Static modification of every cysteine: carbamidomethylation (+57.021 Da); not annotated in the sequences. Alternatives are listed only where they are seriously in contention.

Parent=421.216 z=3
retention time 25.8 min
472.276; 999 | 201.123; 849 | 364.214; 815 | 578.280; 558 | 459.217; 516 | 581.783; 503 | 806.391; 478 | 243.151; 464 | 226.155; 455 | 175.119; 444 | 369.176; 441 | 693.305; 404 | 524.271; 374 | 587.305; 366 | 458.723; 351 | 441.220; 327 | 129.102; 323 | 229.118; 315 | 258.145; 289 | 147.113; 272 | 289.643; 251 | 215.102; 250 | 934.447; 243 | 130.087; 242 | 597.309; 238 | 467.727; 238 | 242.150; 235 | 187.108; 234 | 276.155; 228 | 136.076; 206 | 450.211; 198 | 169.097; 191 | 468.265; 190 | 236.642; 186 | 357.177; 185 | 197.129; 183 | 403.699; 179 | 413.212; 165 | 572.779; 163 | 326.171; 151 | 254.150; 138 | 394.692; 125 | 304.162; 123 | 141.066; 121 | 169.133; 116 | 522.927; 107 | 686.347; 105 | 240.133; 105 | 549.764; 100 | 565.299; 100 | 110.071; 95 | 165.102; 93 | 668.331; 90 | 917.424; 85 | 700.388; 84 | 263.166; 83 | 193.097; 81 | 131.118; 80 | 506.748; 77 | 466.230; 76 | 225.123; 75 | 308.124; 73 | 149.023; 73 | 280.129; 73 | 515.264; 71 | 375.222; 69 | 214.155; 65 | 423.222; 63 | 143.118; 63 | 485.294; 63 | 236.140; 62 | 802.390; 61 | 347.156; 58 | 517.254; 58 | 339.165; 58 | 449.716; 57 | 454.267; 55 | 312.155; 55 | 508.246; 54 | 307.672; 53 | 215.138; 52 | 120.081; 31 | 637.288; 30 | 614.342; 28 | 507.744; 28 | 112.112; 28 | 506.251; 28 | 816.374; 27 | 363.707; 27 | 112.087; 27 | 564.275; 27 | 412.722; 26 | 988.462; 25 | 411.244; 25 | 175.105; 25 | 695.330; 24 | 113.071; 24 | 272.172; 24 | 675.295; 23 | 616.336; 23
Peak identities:
175.119  y1
304.162  y2
441.220  y3
578.280  y4
289.643  y4++
693.305  y5
347.156  y5++
806.391  y6
403.699  y6++
934.447  y7
467.727  y7++
312.155  y7+++
524.271  y8++
581.783  y9++
215.102  b2
675.295  y5-H2O
394.692  y6-H2O++
917.424  y7-NH3
458.723  y7-H2O++
459.217  y7-NH3++
515.264  y8-H2O++
572.779  y9-H2O++
187.108  a2
357.177  int DIQ
110.071  imm H
112.087  imm R-NH3
Best candidate: VDIQLDHHER
Assignment confidence: firm
Modifications: none | Bond coverage: 9 of 9 | Organism: Homo sapiens | Measured neutral mass: 1260.626 Da

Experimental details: Derived from Homo sapiens. Fragmentation: HCD.